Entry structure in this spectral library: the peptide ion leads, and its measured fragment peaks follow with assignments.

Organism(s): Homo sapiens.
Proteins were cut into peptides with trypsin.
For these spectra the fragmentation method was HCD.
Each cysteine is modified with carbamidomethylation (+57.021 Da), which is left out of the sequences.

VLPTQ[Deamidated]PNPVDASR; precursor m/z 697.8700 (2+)
'97.411' '7'
'97.415' '9'
'101.072' '32'
'102.056' '24'
'104.054' '9'
'118.303' '5'
'120.081' '8'
'129.103' '12'
'130.087' '10'
'136.076' '8'
'147.114' '14'
'171.113' '25'
'175.119' '23' "y1"
'181.097' '29'
'185.165' '56' "a2"
'199.109' '18'
'203.121' '8'
'212.103' '7'
'213.160' '37' "b2"
'215.139' '10'
'217.081' '6'
'217.136' '8'
'225.043' '28'
'227.104' '8'
'230.114' '6'
'233.092' '6'
'239.096' '52'
'241.082' '7'
'243.134' '11'
'246.184' '7'
'257.963' '6'
'262.149' '8' "y2"
'295.103' '39'
'299.061' '31'
'310.140' '49' "internal PTQ[Deamidated]-H2O"
'313.115' '7'
'328.151' '33' "internal PTQ[Deamidated]"
'333.188' '13' "y3"
'336.119' '7'
'338.185' '10'
'355.111' '6'
'369.123' '12'
'406.187' '6'
'438.503' '5'
'449.747' '7'
'555.301' '7'
'582.262' '7'
'582.775' '10' "y11-H2O++"
'591.794' '51' "y11++"
'592.288' '43'
'644.339' '14' "y6"
'648.321' '7' "y12++"
'855.435' '100' "y8"
'924.397' '10'
'984.467' '11' "y9"
'1035.450' '8'
'1052.462' '8'
'1085.497' '10'
'1118.936' '7'
'1182.557' '28' "y11"
Estimated probability: 99%